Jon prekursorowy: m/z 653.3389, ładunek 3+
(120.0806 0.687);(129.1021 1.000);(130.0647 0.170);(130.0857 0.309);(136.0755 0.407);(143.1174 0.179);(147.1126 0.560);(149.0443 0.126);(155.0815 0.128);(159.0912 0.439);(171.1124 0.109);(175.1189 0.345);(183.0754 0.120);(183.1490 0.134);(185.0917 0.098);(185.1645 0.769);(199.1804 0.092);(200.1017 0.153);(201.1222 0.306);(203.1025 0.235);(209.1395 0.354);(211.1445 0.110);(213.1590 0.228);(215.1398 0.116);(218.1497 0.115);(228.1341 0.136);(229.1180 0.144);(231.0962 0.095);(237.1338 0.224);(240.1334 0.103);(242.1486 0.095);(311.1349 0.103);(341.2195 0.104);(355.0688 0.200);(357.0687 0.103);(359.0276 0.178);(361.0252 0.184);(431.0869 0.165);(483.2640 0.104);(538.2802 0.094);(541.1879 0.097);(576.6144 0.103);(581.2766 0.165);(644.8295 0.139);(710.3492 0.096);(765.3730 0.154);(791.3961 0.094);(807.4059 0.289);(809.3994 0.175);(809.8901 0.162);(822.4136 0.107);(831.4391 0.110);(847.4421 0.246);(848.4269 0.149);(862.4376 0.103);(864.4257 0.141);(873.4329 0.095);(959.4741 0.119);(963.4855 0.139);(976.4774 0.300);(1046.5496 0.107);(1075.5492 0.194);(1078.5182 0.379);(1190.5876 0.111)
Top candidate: VLQAQDDIVNAMKDQAAK, 90%
Modified residues: none
Formula: C82H140N24O29S
Matched intensity: 37%
Measured neutral mass: 1956.995 Da
Order not fixed by the main ion series: V1-L2, A4-I8, M12-A16
Explained peaks:
(120.0806 0.687) "none";(129.1021 1.000) "y1-H2O";(130.0647 0.170) "none";(130.0857 0.309) "y1-NH3";(136.0755 0.407) "none";(143.1174 0.179) "none";(147.1126 0.560) "y1";(149.0443 0.126) "none";(155.0815 0.128) "none";(159.0912 0.439) "none";(171.1124 0.109) "none";(175.1189 0.345) "none";(183.0754 0.120) "none";(183.1490 0.134) "none";(185.0917 0.098) "none";(185.1645 0.769) "a2";(199.1804 0.092) "none";(200.1017 0.153) "none";(201.1222 0.306) "y2-NH3";(203.1025 0.235) "none";(209.1395 0.354) "none";(211.1445 0.110) "none";(213.1590 0.228) "b2";(215.1398 0.116) "none";(218.1497 0.115) "y2";(228.1341 0.136) "none";(229.1180 0.144) "none";(231.0962 0.095) "none";(237.1338 0.224) "none";(240.1334 0.103) "none";(242.1486 0.095) "none";(311.1349 0.103) "none";(341.2195 0.104) "b3";(355.0688 0.200) "none";(357.0687 0.103) "none";(359.0276 0.178) "none";(361.0252 0.184) "none";(431.0869 0.165) "none";(483.2640 0.104) "none";(538.2802 0.094) "y10²⁺";(541.1879 0.097) "none";(576.6144 0.103) "none";(581.2766 0.165) "none";(644.8295 0.139) "none";(710.3492 0.096) "none";(765.3730 0.154) "y14-NH3²⁺";(791.3961 0.094) "y7";(807.4059 0.289) "none";(809.3994 0.175) "y15²⁺";(809.8901 0.162) "none";(822.4136 0.107) "none";(831.4391 0.110) "none";(847.4421 0.246) "none";(848.4269 0.149) "none";(862.4376 0.103) "y8";(864.4257 0.141) "y16-H2O²⁺";(873.4329 0.095) "y16²⁺";(959.4741 0.119) "y9-NH3";(963.4855 0.139) "none";(976.4774 0.300) "y9";(1046.5496 0.107) "none";(1075.5492 0.194) "y10";(1078.5182 0.379) "none";(1190.5876 0.111) "none"

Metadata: Species: Arabidopsis thaliana. The protein sample was treated with trypsin for digestion. Tandem mass spectra were obtained on Orbitrap Exploris 480 by means of HCD fragmentation.